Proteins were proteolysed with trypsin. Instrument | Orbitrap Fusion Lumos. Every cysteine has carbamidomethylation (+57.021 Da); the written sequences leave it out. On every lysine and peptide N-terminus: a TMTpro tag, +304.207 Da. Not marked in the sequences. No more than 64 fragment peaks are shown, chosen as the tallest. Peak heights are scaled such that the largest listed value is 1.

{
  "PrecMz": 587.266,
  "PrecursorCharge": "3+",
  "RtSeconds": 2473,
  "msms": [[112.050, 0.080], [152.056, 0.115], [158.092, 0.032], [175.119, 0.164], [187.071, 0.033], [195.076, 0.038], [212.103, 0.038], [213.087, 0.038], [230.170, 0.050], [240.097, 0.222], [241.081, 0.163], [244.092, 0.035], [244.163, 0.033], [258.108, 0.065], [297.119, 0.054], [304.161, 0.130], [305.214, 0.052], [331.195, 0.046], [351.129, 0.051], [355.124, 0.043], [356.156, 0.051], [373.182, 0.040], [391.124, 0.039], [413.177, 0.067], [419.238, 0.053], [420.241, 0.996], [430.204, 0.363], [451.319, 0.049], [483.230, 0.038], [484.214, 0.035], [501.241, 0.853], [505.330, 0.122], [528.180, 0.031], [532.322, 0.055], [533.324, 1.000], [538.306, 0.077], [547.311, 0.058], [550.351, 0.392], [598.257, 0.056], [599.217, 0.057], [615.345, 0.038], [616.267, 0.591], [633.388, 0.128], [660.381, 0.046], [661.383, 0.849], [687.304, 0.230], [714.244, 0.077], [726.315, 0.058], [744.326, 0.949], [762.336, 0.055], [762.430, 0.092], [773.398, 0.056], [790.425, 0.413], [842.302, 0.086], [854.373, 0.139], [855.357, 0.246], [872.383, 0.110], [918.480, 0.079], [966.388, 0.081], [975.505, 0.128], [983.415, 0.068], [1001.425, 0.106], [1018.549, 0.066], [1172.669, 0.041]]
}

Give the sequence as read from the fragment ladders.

The neutral mass calculated from the precursor m/z 587.266 and charge 3+ is 1758.776 Da.

y ions read from the C-terminal end; the starting point is water plus a proton (19.018):
y1 175.119: +156.101 = R
y2 304.161: +129.042 = E
y ion 528.180: +224.019 = a gap, left open
y ion 599.217: +71.037 = A
y ion 714.244: +115.027 = D
y ion 842.302: +128.058 = a gap that could be Q, or A + G
MH+ - last y ion: 917.48 = a gap, left open

b-ion ladder, read starting at the N-terminus, from a single proton (1.007):
b1 420.241: +419.234 = D with the terminal +304.21
b2 533.324: +113.083 = L/I
b3 661.383: +128.059 = Q
b4 790.425: +129.042 = E
b5 918.480: +128.055 = Q
b6 975.505: +57.025 = G

Between the cleavages of b 975.505 and y 714.244, by the precursor mass: 71.04 = A

Putting the steps together: DLQEQGADA[224.019]ER. This is not a full sequence. Read L as L or I.

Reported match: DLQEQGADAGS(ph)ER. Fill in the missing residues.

224.019 Da is GS(ph), whose residues add up to 224.020.
Peptide mass: 1758.775 Da (calculated).

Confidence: secure, 99%
Fragment ions: 175.119 y1; 304.161 y2; 528.180 y4; 599.217 y5; 714.244 y6; 842.302 y8; 420.241 b1; 533.324 b2; 661.383 b3; 790.425 b4; 918.480 b5; 975.505 b6; 158.092 y1-NH3; 373.182 y3-H3PO4; 430.204 y4-H3PO4; 501.241 y5-H3PO4; 616.267 y6-H3PO4; 687.304 y7-H3PO4; 744.326 y8-H3PO4; 872.383 y9-H3PO4; 1001.425 y10-H3PO4; 773.398 b4-NH3; 505.330 a2; 633.388 a3; 762.430 a4; 187.071 int. AD; 240.097 int. QE-H2O; 244.092 int. GAD; 258.108 int. QE; 305.214 cleaved tag